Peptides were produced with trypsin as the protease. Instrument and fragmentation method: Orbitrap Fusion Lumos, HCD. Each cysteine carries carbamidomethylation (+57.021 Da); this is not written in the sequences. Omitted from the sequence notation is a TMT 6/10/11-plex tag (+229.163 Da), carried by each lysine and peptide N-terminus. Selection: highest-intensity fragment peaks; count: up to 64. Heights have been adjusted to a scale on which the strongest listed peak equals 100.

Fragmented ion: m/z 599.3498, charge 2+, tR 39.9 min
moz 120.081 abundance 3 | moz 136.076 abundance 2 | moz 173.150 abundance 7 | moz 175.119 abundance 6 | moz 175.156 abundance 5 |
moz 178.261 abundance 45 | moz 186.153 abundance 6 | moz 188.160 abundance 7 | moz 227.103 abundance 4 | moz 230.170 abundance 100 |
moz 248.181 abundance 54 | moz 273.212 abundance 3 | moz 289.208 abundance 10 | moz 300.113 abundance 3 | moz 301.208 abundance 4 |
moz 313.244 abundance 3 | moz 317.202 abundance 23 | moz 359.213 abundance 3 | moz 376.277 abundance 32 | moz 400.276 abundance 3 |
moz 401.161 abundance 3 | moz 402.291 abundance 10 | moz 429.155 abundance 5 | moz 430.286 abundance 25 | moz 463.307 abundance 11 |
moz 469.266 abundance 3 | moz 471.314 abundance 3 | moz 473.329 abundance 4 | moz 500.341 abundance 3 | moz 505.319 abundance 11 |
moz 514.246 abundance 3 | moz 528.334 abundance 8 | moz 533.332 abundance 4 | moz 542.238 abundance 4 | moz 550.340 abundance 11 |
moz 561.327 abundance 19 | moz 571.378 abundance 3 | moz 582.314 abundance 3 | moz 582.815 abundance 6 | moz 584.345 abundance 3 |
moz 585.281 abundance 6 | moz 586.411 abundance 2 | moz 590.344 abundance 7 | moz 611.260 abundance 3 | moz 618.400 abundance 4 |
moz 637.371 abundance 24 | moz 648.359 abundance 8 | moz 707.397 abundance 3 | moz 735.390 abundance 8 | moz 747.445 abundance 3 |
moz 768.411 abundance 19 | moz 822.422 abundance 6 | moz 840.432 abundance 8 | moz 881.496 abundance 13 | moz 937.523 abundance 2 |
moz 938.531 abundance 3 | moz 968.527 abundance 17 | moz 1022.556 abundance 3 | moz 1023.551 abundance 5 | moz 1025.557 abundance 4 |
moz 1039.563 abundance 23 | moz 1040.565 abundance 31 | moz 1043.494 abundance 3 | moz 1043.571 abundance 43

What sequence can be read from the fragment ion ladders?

The uncharged mass of the precursor at m/z 599.3498 (2+) is 1196.685 Da.

y-ion series, C-terminus onward, starting at 19.018 (water plus a proton):
y1 376.277: +357.259 = K(+229.16)
y2 463.307: +87.030 = S
y3 550.340: +87.033 = S
y4 637.371: +87.031 = S
y5 768.411: +131.040 = M
y6 881.496: +113.085 = L/I
Spacing between the final y ion and MH+: 316.20 = S with the terminal +229.16

Start at 1.007 (a proton) and follow the b series from the N-terminus:
b1 317.202: +316.195 = S with the terminal +229.16
b2 430.286: +113.084 = L/I
b3 561.327: +131.041 = M
b4 648.359: +87.032 = S
b5 735.390: +87.031 = S
b6 822.422: +87.032 = S
From the final b ion to the whole peptide (MH+ minus water): 357.26 = K(+229.16)

The assignment is SLMSSSK, and calculation gives its mass as 1196.684 Da. The ladders do not distinguish L from I.

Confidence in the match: confident
Fragment annotation:
whole tag: 230.170
a(1): 289.208
b(1): 317.202
y(1): 376.277
a(2): 402.291
b(2): 430.286
y(2): 463.307
a(3): 533.332
y(3): 550.340
b(3): 561.327
prec-H2O²⁺: 590.344
y(4): 637.371
b(4): 648.359
a(5): 707.397
b(5): 735.390
y(5): 768.411
b(6): 822.422
y(6): 881.496